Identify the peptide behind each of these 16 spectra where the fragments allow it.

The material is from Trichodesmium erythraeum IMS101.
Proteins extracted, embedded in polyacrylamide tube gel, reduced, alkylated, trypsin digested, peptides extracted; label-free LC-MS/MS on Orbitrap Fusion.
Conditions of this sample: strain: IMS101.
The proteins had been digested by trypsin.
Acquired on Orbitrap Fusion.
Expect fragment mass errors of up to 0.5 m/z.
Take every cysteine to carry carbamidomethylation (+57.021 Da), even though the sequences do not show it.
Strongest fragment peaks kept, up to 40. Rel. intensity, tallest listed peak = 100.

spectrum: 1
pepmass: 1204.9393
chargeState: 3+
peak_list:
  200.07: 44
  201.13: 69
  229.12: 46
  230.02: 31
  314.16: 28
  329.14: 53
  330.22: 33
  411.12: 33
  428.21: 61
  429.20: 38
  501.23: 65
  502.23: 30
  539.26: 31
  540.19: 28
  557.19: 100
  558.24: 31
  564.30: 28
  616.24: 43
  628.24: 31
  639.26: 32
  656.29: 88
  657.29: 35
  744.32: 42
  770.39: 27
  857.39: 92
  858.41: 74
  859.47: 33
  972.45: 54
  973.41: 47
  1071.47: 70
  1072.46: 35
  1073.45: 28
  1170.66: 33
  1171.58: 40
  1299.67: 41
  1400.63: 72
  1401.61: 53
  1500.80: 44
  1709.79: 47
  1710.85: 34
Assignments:
- y3, 501.23
- y4, 616.24
- y5, 744.32
- y6, 857.39
- y7, 972.45
- y8, 1071.47
- y9, 1170.66
- y10, 1299.67
- y11, 1400.63
- y14, 1709.79
- b2, 229.12
- b4, 428.21
- b5, 557.19
- b6, 656.29
- b11 2+, 564.30
- b4-NH3, 411.12
- b5-H2O, 539.26
- b6-NH3, 639.26
- a2, 201.13
- y3 13C, 502.23
- b5 13C, 558.24
- b6 13C, 657.29
- y8 13C, 1072.46
- y11 13C, 1401.61
- y14 13C, 1710.85
Best hit: DIAQEVISTLGNNGTFENPIVTEVVDLKDYYR
Estimated probability: 90%
Could also be: none
Modified residues: none
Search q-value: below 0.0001

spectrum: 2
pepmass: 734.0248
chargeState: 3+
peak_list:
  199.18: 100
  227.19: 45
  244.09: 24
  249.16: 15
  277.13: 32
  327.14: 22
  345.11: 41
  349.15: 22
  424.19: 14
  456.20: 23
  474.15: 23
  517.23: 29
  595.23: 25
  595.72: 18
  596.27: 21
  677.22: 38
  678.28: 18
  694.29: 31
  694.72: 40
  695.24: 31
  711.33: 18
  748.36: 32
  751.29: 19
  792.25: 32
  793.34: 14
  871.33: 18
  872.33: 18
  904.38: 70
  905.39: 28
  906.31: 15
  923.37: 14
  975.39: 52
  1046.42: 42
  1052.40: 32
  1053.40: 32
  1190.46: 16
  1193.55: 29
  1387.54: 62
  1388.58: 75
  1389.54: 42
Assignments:
- y3, 349.15
- y5, 517.23
- y6, 677.22
- y7, 792.25
- y9, 1052.40
- y10 2+, 595.23
- y12, 1387.54
- y12 2+, 694.72
- y13 2+, 751.29
- y15 2+, 872.33
- y16 2+, 923.37
- b2, 227.19
- y2-H2O, 244.09
- a2, 199.18
- y6 13C, 678.28
- y7 13C, 793.34
Best hit: LLETNEIPTHFIDCPASDK
Estimated probability: 99%
Could also be: none
Modified residues: only the fixed ones
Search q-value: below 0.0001

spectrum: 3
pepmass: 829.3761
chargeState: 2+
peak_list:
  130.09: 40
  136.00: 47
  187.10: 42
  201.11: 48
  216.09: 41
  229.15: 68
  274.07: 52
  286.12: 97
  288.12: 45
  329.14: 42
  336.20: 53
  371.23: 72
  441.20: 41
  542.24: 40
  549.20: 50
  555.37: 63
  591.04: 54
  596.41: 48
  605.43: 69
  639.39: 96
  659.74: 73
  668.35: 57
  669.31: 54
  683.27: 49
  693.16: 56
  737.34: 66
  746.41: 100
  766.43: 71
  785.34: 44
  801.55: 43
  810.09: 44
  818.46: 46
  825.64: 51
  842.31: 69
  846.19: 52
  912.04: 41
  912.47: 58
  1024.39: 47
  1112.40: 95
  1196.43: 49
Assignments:
- y4, 549.20
- y7, 912.47
- y9, 1112.40
- b2, 229.15
- b3, 286.12
- b7, 746.41
- b11, 1196.43
- a2, 201.11
- Y immonium, 136.00
Best hit: DLGLM(ox)AEAYESWEK
Estimated probability: 90%
Could also be: none
Modified residues: oxidation on M5
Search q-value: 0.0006

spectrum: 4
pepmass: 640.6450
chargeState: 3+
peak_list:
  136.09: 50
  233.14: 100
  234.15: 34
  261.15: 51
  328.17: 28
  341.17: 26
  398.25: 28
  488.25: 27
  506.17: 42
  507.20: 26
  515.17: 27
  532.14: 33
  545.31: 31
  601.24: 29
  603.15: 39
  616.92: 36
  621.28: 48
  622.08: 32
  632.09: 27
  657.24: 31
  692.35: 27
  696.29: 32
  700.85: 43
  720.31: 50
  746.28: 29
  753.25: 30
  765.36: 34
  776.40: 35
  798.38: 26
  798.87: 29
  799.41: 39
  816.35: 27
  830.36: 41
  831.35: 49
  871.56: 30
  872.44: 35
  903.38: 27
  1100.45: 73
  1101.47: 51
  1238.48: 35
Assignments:
- y4, 506.17
- y5, 621.28
- y6, 720.31
- y10, 1100.45
- y14 2+, 765.36
- y15 2+, 830.36
- y16 3+, 603.15
- b2, 261.15
- b11 2+, 601.24
- y7-NH3, 816.35
- a2, 233.14
- y10 13C, 1101.47
Best hit: IFMGSM(ox)HGPLLVDTEEK
Estimated probability: 55%
Could also be: IFM(ox)GSMHGPLLVDTEEK, probability 30%

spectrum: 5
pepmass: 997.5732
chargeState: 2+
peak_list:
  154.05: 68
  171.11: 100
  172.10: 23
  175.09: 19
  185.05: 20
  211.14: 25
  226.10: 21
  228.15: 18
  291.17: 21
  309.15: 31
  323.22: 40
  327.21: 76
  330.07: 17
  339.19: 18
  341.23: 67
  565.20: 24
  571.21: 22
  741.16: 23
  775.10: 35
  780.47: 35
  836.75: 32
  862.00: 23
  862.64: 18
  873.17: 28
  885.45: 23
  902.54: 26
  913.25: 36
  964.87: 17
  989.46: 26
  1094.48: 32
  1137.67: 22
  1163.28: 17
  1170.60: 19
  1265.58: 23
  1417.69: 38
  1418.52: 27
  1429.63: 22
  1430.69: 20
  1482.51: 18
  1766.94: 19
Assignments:
- y1, 175.09
- y16, 1766.94
- b2, 228.15
- b10, 1094.48
- b2-NH3, 211.14
- parent-NH3 2+, 989.46
Best hit: ARPQIAQLSELGLVELTR
Estimated probability: 60%
Could also be: none

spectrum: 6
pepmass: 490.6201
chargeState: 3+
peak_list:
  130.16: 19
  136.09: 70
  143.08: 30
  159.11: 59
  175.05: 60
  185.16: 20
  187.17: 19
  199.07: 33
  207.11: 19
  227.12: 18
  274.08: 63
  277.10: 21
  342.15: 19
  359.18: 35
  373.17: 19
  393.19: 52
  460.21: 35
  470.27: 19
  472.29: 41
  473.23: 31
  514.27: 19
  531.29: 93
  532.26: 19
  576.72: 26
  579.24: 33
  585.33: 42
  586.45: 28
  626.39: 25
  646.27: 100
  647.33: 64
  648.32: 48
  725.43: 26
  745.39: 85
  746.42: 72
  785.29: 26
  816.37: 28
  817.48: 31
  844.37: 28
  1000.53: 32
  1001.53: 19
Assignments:
- y1, 175.05
- y2, 274.08
- y3, 460.21
- y4, 531.29
- y5, 646.27
- y6, 745.39
- y6 2+, 373.17
- y7, 844.37
- y8 2+, 472.29
- y9, 1000.53
- b2, 227.12
- b3, 342.15
- b6, 626.39
- b7, 725.43
- y4-NH3, 514.27
- a2, 199.07
- b4 or b9 2+, 470.27
- W immonium, 159.11
- y4 13C, 532.26
- y9 13C, 1001.53
Best hit: ILDKGVVVDAWVR
Estimated probability: 99%
Could also be: none
Modified residues: none
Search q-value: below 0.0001

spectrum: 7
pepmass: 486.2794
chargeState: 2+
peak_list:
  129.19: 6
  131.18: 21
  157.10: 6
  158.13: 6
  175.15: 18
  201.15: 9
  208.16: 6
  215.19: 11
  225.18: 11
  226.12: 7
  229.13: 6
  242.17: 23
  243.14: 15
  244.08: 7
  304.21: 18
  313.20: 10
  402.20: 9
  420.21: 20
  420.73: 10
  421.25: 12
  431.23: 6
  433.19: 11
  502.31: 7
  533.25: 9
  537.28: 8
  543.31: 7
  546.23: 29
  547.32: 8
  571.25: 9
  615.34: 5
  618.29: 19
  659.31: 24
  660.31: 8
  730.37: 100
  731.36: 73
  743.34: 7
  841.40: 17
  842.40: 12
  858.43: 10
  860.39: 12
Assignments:
- y1, 175.15
- y2, 304.21
- y3, 433.19
- y4, 546.23
- y5, 659.31
- y6, 730.37
- y7, 858.43
- b2, 242.17
- b3, 313.20
- y1-H2O, 157.10
- y7-NH3, 841.40
- y7-H2O 2+, 420.73
- b2-NH3, 225.18
- y4 13C, 547.32
- y5 13C, 660.31
Best hit: LQAILEER
Estimated probability: 99%
Could also be: none
Modified residues: none
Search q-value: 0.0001

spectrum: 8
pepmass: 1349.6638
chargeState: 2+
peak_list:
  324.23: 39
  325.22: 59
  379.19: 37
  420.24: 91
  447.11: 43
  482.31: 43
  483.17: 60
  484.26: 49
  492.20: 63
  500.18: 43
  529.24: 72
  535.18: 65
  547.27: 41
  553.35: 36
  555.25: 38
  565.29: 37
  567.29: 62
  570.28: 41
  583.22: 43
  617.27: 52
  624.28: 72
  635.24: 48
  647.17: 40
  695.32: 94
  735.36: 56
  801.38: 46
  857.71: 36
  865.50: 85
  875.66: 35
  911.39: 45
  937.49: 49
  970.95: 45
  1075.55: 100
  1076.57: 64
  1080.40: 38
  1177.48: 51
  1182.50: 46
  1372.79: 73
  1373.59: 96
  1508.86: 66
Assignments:
- y4, 420.24
- y5, 567.29
- y6, 624.28
- y7, 695.32
- y9, 865.50
- y11, 1075.55
- y14, 1372.79
- b7, 735.36
- y11 13C, 1076.57
Best hit: GYAQAMICGGTESPVTPLGLAGFSSVK
Estimated probability: 90%
Could also be: none
Modified residues: only the fixed ones
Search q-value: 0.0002

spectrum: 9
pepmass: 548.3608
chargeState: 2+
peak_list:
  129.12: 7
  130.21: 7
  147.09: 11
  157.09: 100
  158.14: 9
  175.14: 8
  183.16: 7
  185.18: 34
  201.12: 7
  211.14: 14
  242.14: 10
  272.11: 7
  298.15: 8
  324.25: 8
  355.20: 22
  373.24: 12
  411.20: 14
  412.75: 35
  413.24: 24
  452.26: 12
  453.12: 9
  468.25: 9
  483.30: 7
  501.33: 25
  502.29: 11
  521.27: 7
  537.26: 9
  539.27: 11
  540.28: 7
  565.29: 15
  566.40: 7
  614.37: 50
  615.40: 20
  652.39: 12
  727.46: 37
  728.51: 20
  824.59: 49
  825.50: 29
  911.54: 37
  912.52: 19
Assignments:
- y1, 147.09
- y3, 373.24
- y4, 501.33
- y5, 614.37
- y6, 727.46
- y7, 824.59
- y7 2+, 412.75
- y8, 911.54
- b2, 185.18
- b3, 272.11
- y1-H2O, 129.12
- y1-NH3, 130.21
- y2-H2O, 242.14
- y3-H2O, 355.20
- y4-H2O, 483.30
- a2, 157.09
- parent-H2O 2+, 539.27
- y4 13C, 502.29
- y5 13C, 615.40
- y6 13C, 728.51
- y7 13C, 825.50
- y8 13C, 912.52
Best hit: AISPLIQLLK
Estimated probability: 99%
Could also be: none
Modified residues: none
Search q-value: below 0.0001

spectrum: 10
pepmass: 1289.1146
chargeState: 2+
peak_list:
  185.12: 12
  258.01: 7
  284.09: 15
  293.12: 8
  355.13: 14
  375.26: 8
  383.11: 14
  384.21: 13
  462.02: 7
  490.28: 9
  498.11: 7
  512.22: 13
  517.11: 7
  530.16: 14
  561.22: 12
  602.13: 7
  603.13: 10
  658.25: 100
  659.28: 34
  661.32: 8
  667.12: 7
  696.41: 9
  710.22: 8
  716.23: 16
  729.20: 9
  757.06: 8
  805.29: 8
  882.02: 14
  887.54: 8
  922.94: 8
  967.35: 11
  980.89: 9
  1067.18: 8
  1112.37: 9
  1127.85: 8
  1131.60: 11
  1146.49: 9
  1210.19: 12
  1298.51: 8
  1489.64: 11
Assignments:
- y3, 375.26
- y4, 490.28
- y5, 561.22
- y6, 658.25
- b2, 185.12
- b7, 805.29
- y2-H2O, 258.01
- y10-H2O, 1112.37
- y20-H2O 2+, 1131.60
- y6 13C, 659.28
Best hit: ALIYNDDQGTDIQETEIPADVEK
Estimated probability: 90%
Could also be: none
Modified residues: none
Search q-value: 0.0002

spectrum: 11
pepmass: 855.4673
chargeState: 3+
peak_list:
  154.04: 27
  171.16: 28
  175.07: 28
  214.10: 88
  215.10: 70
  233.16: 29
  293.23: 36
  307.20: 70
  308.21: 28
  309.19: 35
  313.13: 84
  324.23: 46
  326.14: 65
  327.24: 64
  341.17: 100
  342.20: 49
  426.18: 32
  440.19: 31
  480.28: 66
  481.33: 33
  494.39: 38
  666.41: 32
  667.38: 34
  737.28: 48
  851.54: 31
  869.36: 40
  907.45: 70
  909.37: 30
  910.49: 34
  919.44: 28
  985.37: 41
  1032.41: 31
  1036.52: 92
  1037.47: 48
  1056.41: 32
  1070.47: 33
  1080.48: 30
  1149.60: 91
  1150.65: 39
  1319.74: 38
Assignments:
- y1, 175.07
- y5, 666.41
- y6, 737.28
- y8, 907.45
- y9, 1036.52
- y10, 1149.60
- y12, 1319.74
- y20 2+, 1070.47
- b2, 214.10
- b3, 313.13
- b4, 426.18
- y9 13C, 1037.47
- y10 13C, 1150.65
Best hit: VNVLTGVM(ox)ATDQGLIEGIAHQLLR
Estimated probability: 90%
Could also be: none
Modified residues: oxidation on M8
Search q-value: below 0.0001

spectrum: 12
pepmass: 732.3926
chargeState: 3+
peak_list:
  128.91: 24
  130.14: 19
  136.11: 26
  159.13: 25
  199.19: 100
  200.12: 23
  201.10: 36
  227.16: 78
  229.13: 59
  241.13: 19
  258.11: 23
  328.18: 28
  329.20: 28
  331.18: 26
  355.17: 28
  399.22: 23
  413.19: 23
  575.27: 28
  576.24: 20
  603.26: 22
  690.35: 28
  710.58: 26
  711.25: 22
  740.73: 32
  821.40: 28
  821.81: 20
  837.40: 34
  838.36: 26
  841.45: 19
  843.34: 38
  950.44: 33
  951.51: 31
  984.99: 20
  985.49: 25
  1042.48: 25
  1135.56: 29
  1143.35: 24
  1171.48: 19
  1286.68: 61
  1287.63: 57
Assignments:
- y3, 331.18
- y5, 575.27
- y6, 690.35
- y12, 1286.68
- y15 2+, 821.40
- y18 2+, 985.49
- b2, 227.16
- y2-NH3, 201.10
- a2, 199.19
- a4, 399.22
- y12 13C, 1287.63
Best hit: LIAEQPEKPVGDEVDMILAK
Estimated probability: 90%
Could also be: none
Modified residues: none
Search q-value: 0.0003

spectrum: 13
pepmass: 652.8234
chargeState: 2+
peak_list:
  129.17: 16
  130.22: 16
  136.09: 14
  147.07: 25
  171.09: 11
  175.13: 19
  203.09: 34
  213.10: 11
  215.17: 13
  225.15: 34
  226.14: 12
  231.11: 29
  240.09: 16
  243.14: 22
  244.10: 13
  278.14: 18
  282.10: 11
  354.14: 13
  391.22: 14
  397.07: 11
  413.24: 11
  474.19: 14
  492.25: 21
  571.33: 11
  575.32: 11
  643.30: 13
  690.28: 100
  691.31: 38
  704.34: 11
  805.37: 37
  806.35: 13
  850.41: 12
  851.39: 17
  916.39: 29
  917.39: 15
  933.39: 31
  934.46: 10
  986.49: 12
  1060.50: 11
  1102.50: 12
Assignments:
- y1, 147.07
- y2, 278.14
- y3, 391.22
- y4, 492.25
- y6, 690.28
- y7, 805.37
- y8, 933.39
- b2, 243.14
- y1-H2O, 129.17
- y4-H2O, 474.19
- y5-H2O, 575.32
- y8-NH3, 916.39
- b2-H2O, 225.15
- b3-H2O, 354.14
- a2, 215.17
- y6 13C, 691.31
- y7 13C, 806.35
- y8-NH3 13C, 917.39
- y8 13C, 934.46
Best hit: (ac)-VTEQDPTTLMK
Estimated probability: 99%
Could also be: none
Modified residues: acetylation on the N-terminus
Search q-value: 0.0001

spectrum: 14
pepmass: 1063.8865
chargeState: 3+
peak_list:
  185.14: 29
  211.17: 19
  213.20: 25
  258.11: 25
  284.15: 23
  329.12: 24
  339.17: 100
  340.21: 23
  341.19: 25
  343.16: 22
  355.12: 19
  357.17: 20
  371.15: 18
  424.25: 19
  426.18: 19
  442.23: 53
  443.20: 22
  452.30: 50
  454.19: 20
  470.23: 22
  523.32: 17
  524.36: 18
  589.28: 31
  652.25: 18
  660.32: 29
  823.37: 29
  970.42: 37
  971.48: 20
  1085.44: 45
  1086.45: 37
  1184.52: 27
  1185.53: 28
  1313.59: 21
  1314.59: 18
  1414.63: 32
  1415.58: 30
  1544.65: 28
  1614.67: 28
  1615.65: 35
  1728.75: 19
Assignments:
- y3, 341.19
- y4, 442.23
- y5, 589.28
- y6, 660.32
- y7, 823.37
- y8, 970.42
- y9, 1085.44
- y10, 1184.52
- y11, 1313.59
- y12, 1414.63
- y14, 1614.67
- b2, 213.20
- b5, 470.23
- y4-H2O, 424.25
- b5-H2O, 452.30
- b6-H2O, 523.32
- b7-NH3, 652.25
- a2, 185.14
- a4, 371.15
- y2 or b3, 284.15
- y4 13C, 443.20
- y8 13C, 971.48
- y9 13C, 1086.45
- y11 13C, 1314.59
- y12 13C, 1415.58
- y14 13C, 1615.65
Best hit: VLADAAQSVGVLPLQLAETEVDFYAFTGHK
Estimated probability: 90%
Could also be: none
Modified residues: none
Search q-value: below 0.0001

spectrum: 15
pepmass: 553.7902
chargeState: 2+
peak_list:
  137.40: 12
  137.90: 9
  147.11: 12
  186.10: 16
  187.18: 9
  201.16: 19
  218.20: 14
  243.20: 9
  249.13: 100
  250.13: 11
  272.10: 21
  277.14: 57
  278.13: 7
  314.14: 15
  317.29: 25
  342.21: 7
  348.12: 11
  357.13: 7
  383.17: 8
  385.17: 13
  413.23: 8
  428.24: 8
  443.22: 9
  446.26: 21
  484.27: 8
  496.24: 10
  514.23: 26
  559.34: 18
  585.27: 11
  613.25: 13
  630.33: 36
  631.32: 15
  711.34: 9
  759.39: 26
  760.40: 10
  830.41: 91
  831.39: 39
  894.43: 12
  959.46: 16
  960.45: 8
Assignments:
- y1, 147.11
- y2, 218.20
- y3, 317.29
- y4, 446.26
- y5, 559.34
- y6, 630.33
- y7, 759.39
- y8, 830.41
- y9, 959.46
- b2, 277.14
- b3, 348.12
- y2-NH3, 201.16
- y4-H2O, 428.24
- a2, 249.13
- y6 13C, 631.32
- y7 13C, 760.40
- y8 13C, 831.39
Best hit: FEAEALEVAK
Estimated probability: 99%
Could also be: none
Modified residues: none
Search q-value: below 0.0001

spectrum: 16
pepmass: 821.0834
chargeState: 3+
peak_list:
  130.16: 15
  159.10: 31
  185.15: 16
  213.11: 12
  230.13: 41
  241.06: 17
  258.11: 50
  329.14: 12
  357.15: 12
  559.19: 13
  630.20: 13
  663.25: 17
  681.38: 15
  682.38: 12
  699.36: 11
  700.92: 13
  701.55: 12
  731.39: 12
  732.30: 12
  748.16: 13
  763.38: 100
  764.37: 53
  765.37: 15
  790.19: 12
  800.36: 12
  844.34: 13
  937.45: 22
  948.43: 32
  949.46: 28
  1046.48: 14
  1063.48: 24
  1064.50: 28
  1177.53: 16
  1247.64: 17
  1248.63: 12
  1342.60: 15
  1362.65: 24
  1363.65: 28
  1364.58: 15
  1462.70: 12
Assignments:
- y7, 763.38
- y9, 948.43
- y10, 1063.48
- y12, 1247.64
- y13, 1362.65
- y14 2+, 731.39
- b2, 258.11
- b2-NH3, 241.06
- a2, 230.13
- y10-NH3 or y21 2+, 1046.48
- W immonium, 159.10
- y7 13C, 764.37
- y12 13C, 1248.63
Best hit: WAIADDSGLAVDALDGKPGIYSAR
Estimated probability: 90%
Could also be: none
Modified residues: none
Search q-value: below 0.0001